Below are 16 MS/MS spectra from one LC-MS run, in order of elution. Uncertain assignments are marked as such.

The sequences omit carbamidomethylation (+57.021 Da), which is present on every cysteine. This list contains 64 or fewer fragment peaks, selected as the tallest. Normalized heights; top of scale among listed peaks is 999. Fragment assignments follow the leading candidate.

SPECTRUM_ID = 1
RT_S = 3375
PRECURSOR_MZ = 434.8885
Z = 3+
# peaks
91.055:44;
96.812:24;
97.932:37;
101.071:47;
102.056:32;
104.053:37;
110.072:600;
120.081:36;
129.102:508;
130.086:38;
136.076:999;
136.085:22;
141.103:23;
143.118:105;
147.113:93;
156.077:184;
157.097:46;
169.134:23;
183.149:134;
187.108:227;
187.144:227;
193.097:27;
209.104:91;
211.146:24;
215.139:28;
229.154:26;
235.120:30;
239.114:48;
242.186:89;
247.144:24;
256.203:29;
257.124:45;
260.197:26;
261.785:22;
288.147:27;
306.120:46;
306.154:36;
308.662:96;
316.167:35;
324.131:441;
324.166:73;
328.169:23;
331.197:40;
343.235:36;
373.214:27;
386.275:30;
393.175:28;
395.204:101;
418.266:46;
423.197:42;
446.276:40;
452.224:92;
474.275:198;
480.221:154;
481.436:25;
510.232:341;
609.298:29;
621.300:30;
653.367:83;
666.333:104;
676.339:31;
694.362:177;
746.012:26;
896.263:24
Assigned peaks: y2 +PA at 187.108, y3 +H at 324.166, y4 +A at 395.204, y5 +D at 510.232, y6 +V at 609.298, b2 +KL at 242.186, b3 +T at 343.235, b4 +M at 474.275, b6 +YG at 694.362, y3-H2O at 306.154, b6-H2O at 676.339, internal GV-CO at 129.102, internal GV at 157.097, internal LT-CO at 187.144, internal AH at 209.104, internal LT at 215.139, internal HP at 235.120, internal DAH at 324.131, internal VDAH at 423.197, imm M at 104.053, imm H at 110.072, imm Y at 136.076
Rank 1: KLTMYGVDAHPA
How sure: very strong, 99%
Share of listed intensity explained: 68% | Bonds covered: 8 of 11 | Neutral mass: 1301.644 Da

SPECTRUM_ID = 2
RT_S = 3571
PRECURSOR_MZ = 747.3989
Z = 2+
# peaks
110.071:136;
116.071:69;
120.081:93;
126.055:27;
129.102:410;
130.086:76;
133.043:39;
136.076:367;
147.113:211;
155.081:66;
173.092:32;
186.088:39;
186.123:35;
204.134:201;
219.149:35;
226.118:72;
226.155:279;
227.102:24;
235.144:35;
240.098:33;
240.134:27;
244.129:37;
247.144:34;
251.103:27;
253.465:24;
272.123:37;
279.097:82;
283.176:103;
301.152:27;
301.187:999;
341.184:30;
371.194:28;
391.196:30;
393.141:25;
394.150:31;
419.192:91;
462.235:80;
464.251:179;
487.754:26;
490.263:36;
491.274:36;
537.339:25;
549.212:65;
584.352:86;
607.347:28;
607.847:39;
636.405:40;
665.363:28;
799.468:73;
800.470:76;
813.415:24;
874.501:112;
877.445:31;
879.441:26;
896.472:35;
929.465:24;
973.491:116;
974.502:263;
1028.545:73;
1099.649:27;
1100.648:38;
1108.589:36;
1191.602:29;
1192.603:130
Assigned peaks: y1 +K at 147.113, y2 +G at 204.134, y3 +P at 301.187, y4 +Y at 464.251, y8 at 874.501, y10 +PK at 1099.649, y11²⁺ +N at 607.347, b2 +YD at 279.097, b3 +N at 393.141, b8 at 929.465, b9 +V at 1028.545, b10 +Y at 1191.602, y1-H2O at 129.102, y1-NH3 at 130.086, y2-H2O at 186.123, y3-H2O at 283.176, a2 at 251.103, internal PG at 155.081, internal PK at 226.155, internal PKPTL at 537.339, internal PKPTLV at 636.405, imm Y at 136.076, y11²⁺ M+1 at 607.847, y10 M+1 at 1100.648, b10 M+1 at 1192.603
Rank 1: YDNPKPTLVYPGK with an M+2 precursor
How sure: very strong, 99%
Share of listed intensity explained: 64% | Bonds covered: 8 of 12 | Neutral mass: 1492.783 Da (M+2 peak)

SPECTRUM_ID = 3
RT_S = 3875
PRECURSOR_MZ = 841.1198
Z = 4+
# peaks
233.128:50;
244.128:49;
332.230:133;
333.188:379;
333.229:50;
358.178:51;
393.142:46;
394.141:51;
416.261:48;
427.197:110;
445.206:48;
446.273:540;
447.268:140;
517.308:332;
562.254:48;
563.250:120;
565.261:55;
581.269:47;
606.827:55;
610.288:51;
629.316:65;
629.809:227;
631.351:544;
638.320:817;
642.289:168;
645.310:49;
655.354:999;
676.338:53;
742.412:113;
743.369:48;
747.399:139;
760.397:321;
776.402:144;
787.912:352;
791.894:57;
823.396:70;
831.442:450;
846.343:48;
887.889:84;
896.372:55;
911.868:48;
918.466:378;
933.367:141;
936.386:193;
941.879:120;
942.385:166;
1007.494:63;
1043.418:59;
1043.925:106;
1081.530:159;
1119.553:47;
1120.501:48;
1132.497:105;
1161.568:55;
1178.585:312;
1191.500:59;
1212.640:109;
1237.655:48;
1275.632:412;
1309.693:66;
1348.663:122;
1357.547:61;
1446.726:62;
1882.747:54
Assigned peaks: y2 +WK at 333.188, y6 at 776.402, y10 at 1178.585, y11 +P at 1275.632, y11²⁺ at 638.320, b20²⁺ at 1043.925, y10-NH3 at 1161.568, y10-NH3²⁺ at 581.269, y11-H2O²⁺ at 629.316, y11-NH3²⁺ at 629.809
Rank 1: DATTNSTN[+0.9840]QHPASSQSSNQEPVSDTNVETWK
How sure: very weak, 15%
Not ruled out: DATTNSTNQHPASSQSSN[+0.9840]QEPVSDTNVETWK (very weak, 15%); DATTN[+0.9840]STNQHPASSQSSNQEPVSDTNVETWK (very weak, 15%); none of these (weak, 55%)
Neutral mass: 3360.450 Da

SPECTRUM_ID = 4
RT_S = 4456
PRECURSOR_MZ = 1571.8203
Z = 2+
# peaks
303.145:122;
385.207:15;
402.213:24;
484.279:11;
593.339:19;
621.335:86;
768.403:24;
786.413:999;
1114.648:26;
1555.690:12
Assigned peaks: y7 at 786.413, y7-H2O at 768.403
Rank 1: VEKIDDSVQLMLLKVLNHDYNDIPEAK with an M+3 precursor
How sure: very weak, 20%
Not ruled out: VEKIDDSVQLMLLKVLN[+0.9840]HDYNDIPEAK with an M+2 precursor (very weak, 15%); VEKIDDSVQLMLLKVLNHDYN[+0.9840]DIPEAK with an M+2 precursor (very weak, 10%); none of these (weak, 55%)
The 1 Da shift has two readings: isotope or deamidation.
Neutral mass: 3141.626 Da (M+3 peak)

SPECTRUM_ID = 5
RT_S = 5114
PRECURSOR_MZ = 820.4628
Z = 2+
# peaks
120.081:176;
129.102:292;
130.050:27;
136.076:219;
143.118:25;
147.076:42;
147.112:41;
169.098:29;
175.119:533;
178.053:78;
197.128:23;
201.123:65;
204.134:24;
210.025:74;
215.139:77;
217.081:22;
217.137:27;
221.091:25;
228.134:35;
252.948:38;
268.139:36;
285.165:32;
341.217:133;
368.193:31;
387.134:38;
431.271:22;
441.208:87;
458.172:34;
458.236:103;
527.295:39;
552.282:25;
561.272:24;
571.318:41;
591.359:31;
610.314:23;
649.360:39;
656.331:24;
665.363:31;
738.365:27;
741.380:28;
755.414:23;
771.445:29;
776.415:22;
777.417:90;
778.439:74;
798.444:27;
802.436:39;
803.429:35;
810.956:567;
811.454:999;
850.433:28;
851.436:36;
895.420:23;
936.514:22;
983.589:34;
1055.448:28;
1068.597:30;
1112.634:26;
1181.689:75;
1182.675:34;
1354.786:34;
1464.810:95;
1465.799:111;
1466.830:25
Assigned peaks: y1 +R at 175.119, y4 +PAD at 458.236, y5 +L at 571.318, y7 +TV at 771.445, y9 +VL at 983.589, y10 +E at 1112.634, b2 +QR at 285.165, b4 +LE at 527.295, b5 +E at 656.331, b6 +V at 755.414, b9 +LTV at 1068.597, b10 +L at 1181.689, b10²⁺ at 591.359, b13 +PAD at 1464.810, y4-NH3 at 441.208, b2-NH3 at 268.139, b6-NH3 at 738.365, precursor-H2O²⁺ at 810.956, precursor-NH3²⁺ at 811.454, internal PA at 169.098, internal LT-H2O at 197.128, internal TV at 201.123, internal LT at 215.139
Rank 1: QRLEEVLTVLPADR with an M+1 precursor
How sure: very strong, 99%
Share of listed intensity explained: 58% | Bonds covered: 8 of 13 | Neutral mass: 1638.911 Da (M+1 peak)

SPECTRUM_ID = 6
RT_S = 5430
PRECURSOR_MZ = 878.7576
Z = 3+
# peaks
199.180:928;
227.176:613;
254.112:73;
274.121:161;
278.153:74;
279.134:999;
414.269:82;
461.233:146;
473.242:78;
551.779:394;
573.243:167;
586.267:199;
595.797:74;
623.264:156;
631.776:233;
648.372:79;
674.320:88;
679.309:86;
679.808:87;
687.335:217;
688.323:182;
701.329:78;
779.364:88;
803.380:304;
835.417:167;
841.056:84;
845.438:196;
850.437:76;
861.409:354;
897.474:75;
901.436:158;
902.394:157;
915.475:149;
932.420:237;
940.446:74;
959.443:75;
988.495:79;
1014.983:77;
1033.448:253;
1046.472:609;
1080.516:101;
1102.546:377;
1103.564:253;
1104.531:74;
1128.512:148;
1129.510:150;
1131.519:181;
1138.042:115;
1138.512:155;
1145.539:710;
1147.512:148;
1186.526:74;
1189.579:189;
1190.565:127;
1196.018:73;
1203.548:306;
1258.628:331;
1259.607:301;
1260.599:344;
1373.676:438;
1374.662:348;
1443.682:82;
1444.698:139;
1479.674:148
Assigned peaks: y2 +MK at 278.153, y5 +KEL at 648.372, y9 at 1102.546, y9²⁺ at 551.779, y10 +S at 1189.579, y12 +PS at 1373.676, y12²⁺ at 687.335, y15²⁺ +HYQ at 901.436, y17²⁺ +LN at 1014.983, y18²⁺ +M at 1080.516, y19²⁺ +D at 1138.042, y20²⁺ +M at 1203.548, b2 +LL at 227.176, b4 +MD at 473.242, b9 at 1131.519, b10 +Q at 1259.607, b12 +PS at 1443.682, y8-NH3 at 988.495, y11-H2O at 1258.628, y19-NH3²⁺ at 1129.510, b5-H2O at 586.267, a2 at 199.180
Rank 1: LLMDMLNHYQPSSPNQDKELMK with an M+2 precursor
How sure: very strong, 99%
Share of listed intensity explained: 40% | Bonds covered: 11 of 21 | Neutral mass: 2633.251 Da (M+2 peak)

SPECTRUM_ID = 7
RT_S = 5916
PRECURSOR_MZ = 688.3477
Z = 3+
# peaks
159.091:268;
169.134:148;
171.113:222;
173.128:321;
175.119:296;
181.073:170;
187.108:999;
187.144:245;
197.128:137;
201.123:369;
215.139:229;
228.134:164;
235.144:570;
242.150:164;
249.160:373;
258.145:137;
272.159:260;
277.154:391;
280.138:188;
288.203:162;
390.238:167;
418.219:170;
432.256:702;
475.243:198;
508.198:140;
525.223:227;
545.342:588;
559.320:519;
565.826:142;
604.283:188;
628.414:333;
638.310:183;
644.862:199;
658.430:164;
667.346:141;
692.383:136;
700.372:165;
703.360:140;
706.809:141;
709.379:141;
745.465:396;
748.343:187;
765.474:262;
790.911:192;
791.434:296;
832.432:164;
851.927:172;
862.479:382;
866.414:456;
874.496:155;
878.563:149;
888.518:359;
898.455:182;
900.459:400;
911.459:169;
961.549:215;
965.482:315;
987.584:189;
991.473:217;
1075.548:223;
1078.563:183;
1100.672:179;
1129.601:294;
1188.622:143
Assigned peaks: y1 +R at 175.119, y4 +WGG at 475.243, y5 +E at 604.283, y6 +V at 703.360, y7 +Y at 866.414, y8 +V at 965.482, y9 +L at 1078.563, y15²⁺ at 851.927, y16²⁺ +P at 900.459, a2 at 235.144, imm W at 159.091
Rank 1: VYPTEVGTHLVYVEWGGR with an M+1 precursor
How sure: strong, 90%
Share of listed intensity explained: 19% | Bonds covered: 9 of 17 | Neutral mass: 2062.021 Da (M+1 peak)

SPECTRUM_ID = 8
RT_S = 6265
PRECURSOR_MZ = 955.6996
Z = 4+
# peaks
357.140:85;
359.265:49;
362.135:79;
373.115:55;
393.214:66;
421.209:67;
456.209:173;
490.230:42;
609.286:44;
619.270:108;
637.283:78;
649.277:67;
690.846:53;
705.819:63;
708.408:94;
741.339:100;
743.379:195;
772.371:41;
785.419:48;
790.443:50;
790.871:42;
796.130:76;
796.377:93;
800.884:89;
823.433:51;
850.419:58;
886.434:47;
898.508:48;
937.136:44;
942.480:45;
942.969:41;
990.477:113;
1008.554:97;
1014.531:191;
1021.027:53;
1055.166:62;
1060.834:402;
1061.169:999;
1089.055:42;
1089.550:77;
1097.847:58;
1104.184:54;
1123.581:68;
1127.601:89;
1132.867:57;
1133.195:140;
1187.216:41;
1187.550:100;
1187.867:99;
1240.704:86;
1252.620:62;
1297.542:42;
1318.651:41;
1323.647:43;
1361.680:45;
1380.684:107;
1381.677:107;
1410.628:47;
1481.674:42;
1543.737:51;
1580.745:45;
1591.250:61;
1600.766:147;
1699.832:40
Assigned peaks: y3 +LVK at 359.265, y5 +YW at 708.408, y6 +D at 823.433, y8 +GK at 1008.554, y9 +D at 1123.581, y10 +E at 1252.620, y11 +A at 1323.647, y12 +G at 1380.684, y12²⁺ at 690.846, y13 +Y at 1543.737, y13²⁺ at 772.371, y14 +G at 1600.766, y14²⁺ at 800.884, y15 +V at 1699.832, y15²⁺ at 850.419, y17²⁺ +LA at 942.480, y20²⁺ +HGV at 1089.055, y29³⁺ at 1060.834, y31³⁺ +SE at 1132.867, y32³⁺ +Y at 1187.216, b4 at 421.209, b6 +SE at 637.283, b5-H2O at 490.230, b6-H2O at 619.270, a4 at 393.214, a6 at 609.286, internal PDC at 373.115, y29³⁺ M+1 at 1061.169, y20²⁺ M+1 at 1089.550, y31³⁺ M+1 at 1133.195, y32³⁺ M+1 at 1187.550, y12 M+1 at 1381.677
Rank 1: TGVYSEPDCSSTQLDHGVLAVGYGAEDGKDYWLVK with an M+3 precursor
How sure: moderate, 80%
Not ruled out: TGVYSEPDCSSTQ[+0.9840]LDHGVLAVGYGAEDGKDYWLVK with an M+2 precursor (very weak, 10%)
The 1 Da shift has two readings: isotope or deamidation.
Neutral mass: 3818.769 Da (M+3 peak)

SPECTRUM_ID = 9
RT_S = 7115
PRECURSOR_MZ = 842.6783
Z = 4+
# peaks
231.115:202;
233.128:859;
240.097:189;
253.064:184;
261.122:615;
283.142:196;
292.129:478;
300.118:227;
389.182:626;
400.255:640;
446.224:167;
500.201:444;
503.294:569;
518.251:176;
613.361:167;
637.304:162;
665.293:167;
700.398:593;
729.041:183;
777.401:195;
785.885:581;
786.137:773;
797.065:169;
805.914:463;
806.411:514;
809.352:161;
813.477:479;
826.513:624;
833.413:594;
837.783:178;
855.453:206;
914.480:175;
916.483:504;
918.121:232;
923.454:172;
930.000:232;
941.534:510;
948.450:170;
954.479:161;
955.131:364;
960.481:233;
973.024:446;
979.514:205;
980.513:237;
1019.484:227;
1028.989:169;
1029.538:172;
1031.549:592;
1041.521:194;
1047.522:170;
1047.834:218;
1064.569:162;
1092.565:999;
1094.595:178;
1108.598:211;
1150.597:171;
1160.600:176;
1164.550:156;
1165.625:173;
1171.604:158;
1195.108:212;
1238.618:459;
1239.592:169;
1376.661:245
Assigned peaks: y6 at 833.413, y8²⁺ +AM at 518.251, y9 +E at 1164.550, y18²⁺ at 1092.565, y24³⁺ at 960.481, b12-NH3 at 1376.661, b17-H2O²⁺ at 979.514
Rank 1: IIPYQFESGFPNDLRPTILEAMEEYHKK with an M+2 precursor
How sure: weak, 50%
Not ruled out: IIPYQFESGFPN[+0.9840]DLRPTILEAMEEYHKK with an M+1 precursor (very weak, 5%); none of these (weak, 45%)
The 1 Da shift has two readings: isotope or deamidation.
Neutral mass: 3366.684 Da (M+2 peak)

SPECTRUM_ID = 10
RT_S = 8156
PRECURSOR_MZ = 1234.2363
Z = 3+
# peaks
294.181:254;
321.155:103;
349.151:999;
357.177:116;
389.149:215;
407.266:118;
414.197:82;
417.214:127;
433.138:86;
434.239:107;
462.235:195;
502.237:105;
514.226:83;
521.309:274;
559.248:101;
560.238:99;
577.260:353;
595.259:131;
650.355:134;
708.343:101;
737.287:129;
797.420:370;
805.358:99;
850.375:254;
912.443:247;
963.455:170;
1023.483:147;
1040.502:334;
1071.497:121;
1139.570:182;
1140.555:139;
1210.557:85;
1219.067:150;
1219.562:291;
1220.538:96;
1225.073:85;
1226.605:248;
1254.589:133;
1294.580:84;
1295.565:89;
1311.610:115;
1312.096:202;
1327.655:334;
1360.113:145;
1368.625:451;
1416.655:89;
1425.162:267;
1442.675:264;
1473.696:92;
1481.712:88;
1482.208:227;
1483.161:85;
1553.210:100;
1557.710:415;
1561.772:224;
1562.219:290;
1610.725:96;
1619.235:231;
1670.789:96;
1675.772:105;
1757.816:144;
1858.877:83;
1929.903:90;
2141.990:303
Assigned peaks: y2 +FK at 294.181, y3 +L at 407.266, y4 +N at 521.309, y5 +E at 650.355, y6 +F at 797.420, y7 +D at 912.443, y8 +Q at 1040.502, y9 +V at 1139.570, y10 +S at 1226.605, y11 +T at 1327.655, y12 +D at 1442.675, y14 +ID at 1670.789, y15 +S at 1757.816, y16 +T at 1858.877, y17 +A at 1929.903, y22²⁺ at 1219.067, y23²⁺ +A at 1254.589, y24²⁺ +N at 1311.610, y25²⁺ +N at 1368.625, y26²⁺ +I at 1425.162, y27²⁺ +L at 1481.712, y29²⁺ +DC at 1619.235, y30²⁺ +L at 1675.772, b3 +YGQ at 349.151, b4 +L at 462.235, b5 +D at 577.260, b6 +C at 737.287, b7 +L at 850.375, b8 +I at 963.455, b14 at 1557.710, b20 at 2141.990, b20²⁺ at 1071.497, y8-NH3 at 1023.483, y22-NH3²⁺ at 1210.557, y25-NH3²⁺ at 1360.113, y26-NH3²⁺ at 1416.655, y28-NH3²⁺ at 1553.210, y29-NH3²⁺ at 1610.725, b5-H2O at 559.248, b5-NH3 at 560.238, a3 at 321.155, a4 at 434.239, internal QLD at 357.177, internal LDC at 389.149, internal GQLD at 414.197, y22²⁺ M+1 at 1219.562, y27²⁺ M+1 at 1482.208
Rank 1: YGQLDCLINNAGTHPDATSIDDTSVQDFENLFK with an M+2 precursor
How sure: very strong, 99%
Share of listed intensity explained: 82% | Bonds covered: 26 of 32 | Neutral mass: 3699.687 Da (M+2 peak)

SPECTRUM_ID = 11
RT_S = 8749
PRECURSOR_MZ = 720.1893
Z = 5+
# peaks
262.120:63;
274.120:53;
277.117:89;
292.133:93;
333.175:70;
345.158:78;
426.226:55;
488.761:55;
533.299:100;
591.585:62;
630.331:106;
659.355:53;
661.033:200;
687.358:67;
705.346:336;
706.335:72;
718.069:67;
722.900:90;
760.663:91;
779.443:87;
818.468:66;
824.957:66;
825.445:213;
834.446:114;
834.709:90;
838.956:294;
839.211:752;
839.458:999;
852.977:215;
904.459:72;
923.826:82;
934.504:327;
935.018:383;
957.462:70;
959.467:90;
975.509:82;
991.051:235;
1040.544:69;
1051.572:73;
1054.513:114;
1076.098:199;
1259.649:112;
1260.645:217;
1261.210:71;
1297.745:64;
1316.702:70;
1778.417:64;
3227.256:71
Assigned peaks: y3 +EGK at 333.175, y7 at 705.346, y9 +AK at 904.459, y10 +A at 975.509, y13 +EVL at 1316.702, y14²⁺ +K at 722.900, y15²⁺ +I at 779.443, y16²⁺ +F at 852.977, y17²⁺ +Y at 934.504, y18²⁺ +L at 991.051, y18³⁺ at 661.033, y20²⁺ +GL at 1076.098, y26³⁺ at 923.826
Rank 1: GWGGSLLRPEATGYGLLYFIKEVLAAKGDSLEGK with an M+1 precursor
How sure: strong, 90%
Share of listed intensity explained: 29% | Bonds covered: 12 of 33 | Neutral mass: 3595.910 Da (M+1 peak)

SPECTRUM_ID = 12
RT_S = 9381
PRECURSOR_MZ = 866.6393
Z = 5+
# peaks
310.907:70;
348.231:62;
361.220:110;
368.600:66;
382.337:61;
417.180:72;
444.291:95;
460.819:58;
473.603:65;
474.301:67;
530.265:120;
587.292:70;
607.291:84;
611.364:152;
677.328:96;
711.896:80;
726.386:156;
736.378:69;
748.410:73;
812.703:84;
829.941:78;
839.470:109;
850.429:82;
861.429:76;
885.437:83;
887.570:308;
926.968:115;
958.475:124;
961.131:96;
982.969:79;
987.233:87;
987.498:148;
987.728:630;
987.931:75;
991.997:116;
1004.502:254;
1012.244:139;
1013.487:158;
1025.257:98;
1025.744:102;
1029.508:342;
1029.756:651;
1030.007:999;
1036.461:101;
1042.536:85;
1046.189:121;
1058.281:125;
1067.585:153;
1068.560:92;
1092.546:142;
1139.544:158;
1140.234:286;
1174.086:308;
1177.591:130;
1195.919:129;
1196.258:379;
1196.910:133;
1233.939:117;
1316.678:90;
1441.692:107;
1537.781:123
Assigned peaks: y3 +SVR at 361.220, y4 +L at 474.301, y5 +H at 611.364, y6 +D at 726.386, y7 +L at 839.470, y9 +DL at 1067.585, y12²⁺ +LLE at 711.896, y16²⁺ at 926.968, y19²⁺ +TVM at 1092.546, y20²⁺ +Y at 1174.086, y25²⁺ at 1441.692, y30³⁺ at 1139.544, y32³⁺ +GL at 1196.258, y33³⁺ +L at 1233.939, internal AVDM at 417.180
Rank 1: VIAVDMLGLGFSDKPTEHAYTVMDQ[+0.9840]ADLLEDLLDHLSVR with an M+1 precursor
How sure: weak, 55%
Not ruled out: VIAVDMLGLGFSDKPTEHAYTVMDQADLLEDLLDHLSVR with an M+2 precursor (very weak, 35%)
The 1 Da shift has two readings: isotope or deamidation.
Neutral mass: 4328.160 Da (M+1 peak)

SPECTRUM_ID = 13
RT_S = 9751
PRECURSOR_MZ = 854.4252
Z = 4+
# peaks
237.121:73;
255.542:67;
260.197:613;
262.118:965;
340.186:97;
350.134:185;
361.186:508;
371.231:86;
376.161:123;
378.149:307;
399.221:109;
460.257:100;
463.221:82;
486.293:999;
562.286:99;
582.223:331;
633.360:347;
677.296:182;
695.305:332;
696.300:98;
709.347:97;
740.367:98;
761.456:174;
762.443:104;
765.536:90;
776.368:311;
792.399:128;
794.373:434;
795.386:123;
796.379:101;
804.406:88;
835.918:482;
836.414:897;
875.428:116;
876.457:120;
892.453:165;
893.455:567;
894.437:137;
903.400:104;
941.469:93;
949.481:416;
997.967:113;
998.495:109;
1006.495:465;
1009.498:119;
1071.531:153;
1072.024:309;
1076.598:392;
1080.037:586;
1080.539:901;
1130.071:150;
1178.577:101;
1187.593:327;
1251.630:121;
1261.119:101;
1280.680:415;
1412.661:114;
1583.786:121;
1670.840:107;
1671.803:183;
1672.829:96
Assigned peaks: y2 +IK at 260.197, y4 +PE at 486.293, y5 +F at 633.360, y6 +K at 761.456, y9 +SLD at 1076.598, y11 +GF at 1280.680, y14 +STD at 1583.786, y14²⁺ at 792.399, y15 +S at 1670.840, y15²⁺ at 835.918, y16²⁺ +L at 892.453, y17²⁺ +N at 949.481, y18²⁺ +N at 1006.495, y19²⁺ +F at 1080.037, b5 at 582.223, b6 +I at 695.305, b7 +V at 794.373, y3-H2O at 371.231, y13-NH3²⁺ at 740.367, y19-NH3²⁺ at 1071.531, b3-H2O at 378.149, b6-H2O at 677.296, b7-H2O at 776.368, b8-H2O at 875.428, internal FN at 262.118, internal PEI at 340.186, internal YAD at 350.134, internal VFN at 361.186, internal FNN at 376.161, internal ADIV at 399.221, internal VVFN at 460.257, internal YADI at 463.221, y15²⁺ M+1 at 836.414, y19-NH3²⁺ M+1 at 1072.024, y19²⁺ M+1 at 1080.539
Rank 1: MTYADIVVFNVFNNLSSTDGFSLDKFPEIK with an M+3 precursor
How sure: weak, 45%
Not ruled out: MTYADIVVFN[+0.9840]VFNNLSSTDGFSLDKFPEIK with an M+2 precursor (very weak, 35%); MTYADIVVFNVFN[+0.9840]NLSSTDGFSLDKFPEIK with an M+2 precursor (very weak, 15%)
The 1 Da shift has two readings: isotope or deamidation.
Neutral mass: 3413.672 Da (M+3 peak)

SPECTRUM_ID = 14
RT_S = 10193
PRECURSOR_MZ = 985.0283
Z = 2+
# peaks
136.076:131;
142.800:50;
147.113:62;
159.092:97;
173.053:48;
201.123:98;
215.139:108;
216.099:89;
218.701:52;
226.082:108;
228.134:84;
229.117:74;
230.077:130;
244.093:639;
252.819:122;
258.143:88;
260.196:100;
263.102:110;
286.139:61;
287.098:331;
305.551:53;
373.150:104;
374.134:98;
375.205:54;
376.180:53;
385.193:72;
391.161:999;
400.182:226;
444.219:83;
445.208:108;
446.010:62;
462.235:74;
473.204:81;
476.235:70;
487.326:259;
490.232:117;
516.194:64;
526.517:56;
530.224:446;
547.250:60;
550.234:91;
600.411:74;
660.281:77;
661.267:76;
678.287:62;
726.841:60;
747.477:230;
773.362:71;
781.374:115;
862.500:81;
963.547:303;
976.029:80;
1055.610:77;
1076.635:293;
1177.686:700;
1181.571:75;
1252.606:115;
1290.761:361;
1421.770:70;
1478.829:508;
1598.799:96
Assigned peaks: y1 +K at 147.113, y2 +L at 260.196, y4 +NI at 487.326, y5 +I at 600.411, y6 +F at 747.477, y7 +D at 862.500, y8 +T at 963.547, y9 +I at 1076.635, y10 +T at 1177.686, y11 +L at 1290.761, y13 +GM at 1478.829, b2 +QD at 244.093, b3 +F at 391.161, b4 +V at 490.232, b5 +G at 547.250, b6 +M at 678.287, b2-H2O at 226.082, b3-H2O at 373.150, b3-NH3 at 374.134, b4-NH3 at 473.204, b5-NH3 at 530.224, b6-H2O at 660.281, b6-NH3 at 661.267, b7-H2O at 773.362, a2 at 216.099, a4 at 462.235, precursor-NH3²⁺ at 976.029, internal LT at 215.139, internal IN at 228.134, internal DF at 263.102, internal FIN at 375.205
Rank 1: QDFVGMLTITDFINILK with an M+1 precursor
How sure: very strong, 99%
Share of listed intensity explained: 70% | Bonds covered: 14 of 16 | Neutral mass: 1968.042 Da (M+1 peak)

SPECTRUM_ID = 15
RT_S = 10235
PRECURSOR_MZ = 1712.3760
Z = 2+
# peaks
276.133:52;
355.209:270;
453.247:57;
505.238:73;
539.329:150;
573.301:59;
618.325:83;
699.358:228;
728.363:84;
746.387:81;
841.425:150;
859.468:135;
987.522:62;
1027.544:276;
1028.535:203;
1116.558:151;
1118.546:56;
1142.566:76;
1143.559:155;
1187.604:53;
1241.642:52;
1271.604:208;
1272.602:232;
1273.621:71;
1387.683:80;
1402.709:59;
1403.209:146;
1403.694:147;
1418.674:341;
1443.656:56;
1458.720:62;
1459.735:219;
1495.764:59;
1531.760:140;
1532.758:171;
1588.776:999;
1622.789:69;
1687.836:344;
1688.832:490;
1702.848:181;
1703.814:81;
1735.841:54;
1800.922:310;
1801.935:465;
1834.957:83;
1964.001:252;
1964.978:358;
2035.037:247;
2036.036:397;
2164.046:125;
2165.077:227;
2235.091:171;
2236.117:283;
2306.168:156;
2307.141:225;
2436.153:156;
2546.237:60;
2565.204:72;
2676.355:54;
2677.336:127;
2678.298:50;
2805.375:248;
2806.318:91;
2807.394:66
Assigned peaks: y3 +HAK at 355.209, y5 +AI at 539.329, y6 +C at 699.358, y9 +TNL at 1027.544, y10 +D at 1142.566, y11 +E at 1271.604, y12 +F at 1418.674, y13 +L at 1531.760, y14 +G at 1588.776, y15 +V at 1687.836, y16 +L at 1800.922, y17 +Y at 1964.001, y18 +A at 2035.037, y19 +E at 2164.046, y20 +A at 2235.091, y21 +A at 2306.168, y24 +LQE at 2676.355, y26²⁺ +GA at 1402.709, b2 +FQ at 276.133, b5 +SAA at 505.238, b6 +I at 618.325, b8 +GA at 746.387, b9 +L at 859.468, b10 +Q at 987.522, b11 +E at 1116.558, b12 +A at 1187.604, b14 +AE at 1387.683, b15 +A at 1458.720, y23-NH3 at 2546.237, y23-NH3²⁺ at 1273.621, b8-H2O at 728.363, precursor-NH3²⁺ at 1702.848, y11 M+1 at 1272.602, y26²⁺ M+1 at 1403.209, b15 M+1 at 1459.735, y13 M+1 at 1532.758, y15 M+1 at 1688.832, y16 M+1 at 1801.935, y18 M+1 at 2036.036
Rank 1: FQSAAIGALQEAAEAYLVGLFEDTNLCAIHAK with an M+2 precursor
How sure: strong, 90%
Share of listed intensity explained: 71% | Bonds covered: 22 of 31 | Neutral mass: 3422.737 Da (M+2 peak)

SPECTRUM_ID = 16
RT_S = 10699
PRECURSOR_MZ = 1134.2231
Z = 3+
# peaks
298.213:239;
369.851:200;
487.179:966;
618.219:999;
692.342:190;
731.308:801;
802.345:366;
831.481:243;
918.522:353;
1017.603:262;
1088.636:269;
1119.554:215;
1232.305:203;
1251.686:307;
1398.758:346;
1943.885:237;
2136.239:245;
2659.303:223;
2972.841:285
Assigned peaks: y25²⁺ at 1398.758, b4 at 487.179, b13²⁺ at 731.308
Rank 1: NQDEDEMLGDVSKLKNLVLSGEDETVVQHR with an M+3 precursor
How sure: very weak, 25%
Not ruled out: NQDEDEMLGDVSKLKN[+0.9840]LVLSGEDETVVQHR with an M+2 precursor (very weak, 10%); none of these (moderate, 65%)
The 1 Da shift has two readings: isotope or deamidation.
Neutral mass: 3399.647 Da (M+3 peak)

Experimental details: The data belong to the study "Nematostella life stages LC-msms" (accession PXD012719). Source organism: Nematostella vectensis. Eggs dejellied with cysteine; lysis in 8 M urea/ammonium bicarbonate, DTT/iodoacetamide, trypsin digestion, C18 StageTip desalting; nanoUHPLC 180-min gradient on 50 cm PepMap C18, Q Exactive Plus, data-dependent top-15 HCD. The digest was prepared with trypsin. Fragmentation used: HCD.